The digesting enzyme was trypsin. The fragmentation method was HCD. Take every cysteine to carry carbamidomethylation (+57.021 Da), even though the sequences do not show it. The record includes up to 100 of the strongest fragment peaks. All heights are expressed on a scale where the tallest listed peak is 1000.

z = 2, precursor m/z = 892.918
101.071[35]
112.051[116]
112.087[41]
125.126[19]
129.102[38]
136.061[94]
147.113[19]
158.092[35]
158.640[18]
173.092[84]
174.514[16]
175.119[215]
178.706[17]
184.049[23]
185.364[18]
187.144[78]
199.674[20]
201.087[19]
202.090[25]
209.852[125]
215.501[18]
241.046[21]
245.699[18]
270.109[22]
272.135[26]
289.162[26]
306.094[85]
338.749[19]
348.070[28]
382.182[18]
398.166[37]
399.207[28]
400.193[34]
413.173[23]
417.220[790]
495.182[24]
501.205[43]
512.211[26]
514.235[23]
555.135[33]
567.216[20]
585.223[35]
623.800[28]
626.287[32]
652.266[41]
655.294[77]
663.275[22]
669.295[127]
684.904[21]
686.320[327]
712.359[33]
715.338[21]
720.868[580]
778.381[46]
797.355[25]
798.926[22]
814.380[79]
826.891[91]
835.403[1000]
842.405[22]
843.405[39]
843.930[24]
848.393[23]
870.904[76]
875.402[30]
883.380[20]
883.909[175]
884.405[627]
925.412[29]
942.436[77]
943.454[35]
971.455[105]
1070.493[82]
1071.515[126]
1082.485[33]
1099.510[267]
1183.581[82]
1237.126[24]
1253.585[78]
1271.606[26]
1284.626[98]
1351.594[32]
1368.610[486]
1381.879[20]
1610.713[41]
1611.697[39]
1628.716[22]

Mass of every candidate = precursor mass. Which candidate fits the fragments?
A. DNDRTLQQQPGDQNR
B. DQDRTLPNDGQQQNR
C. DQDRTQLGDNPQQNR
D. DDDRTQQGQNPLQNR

The answer is A, DNDRTLQQQPGDQNR. Totals of matched b and y ions: 19 for A, 6 for B, 6 for C and 6 for D.

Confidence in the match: almost certain
What each peak is: y14++ (835.403); y3+ (417.220); parent-NH3++ (884.405); y12++ (720.868); b12+ (1368.610); y6+ (686.320); b9+ (1099.510); y1+ (175.119); parent-H2O++ (883.909); y6-NH3+ (669.295); a9+ (1071.515); b8+ (971.455); y11+ (1284.626); y14-NH3++ (826.891); y10+ (1183.581); y9+ (1070.493); y7+ (814.380); b11+ (1253.585); y8+ (942.436); y13++ (778.381); b4+ (501.205); b14+ (1610.713); Imm-R-NH3 (112.087); internal QPGD (398.166); b5-NH3+ (585.223); a8+ (943.454); y1-NH3+ (158.092); Imm-Q (101.071); y3-NH3+ (400.193); b9-NH3+ (1082.485); y12-NH3++ (712.359); b12-NH3+ (1351.594); y8-NH3+ (925.412); y3-H2O+ (399.207); y2-NH3+ (272.135); internal PGDQN (512.211); y2+ (289.162); y7-NH3+ (797.355); y4-H2O+ (514.235); internal PGD (270.109); b6+ (715.338)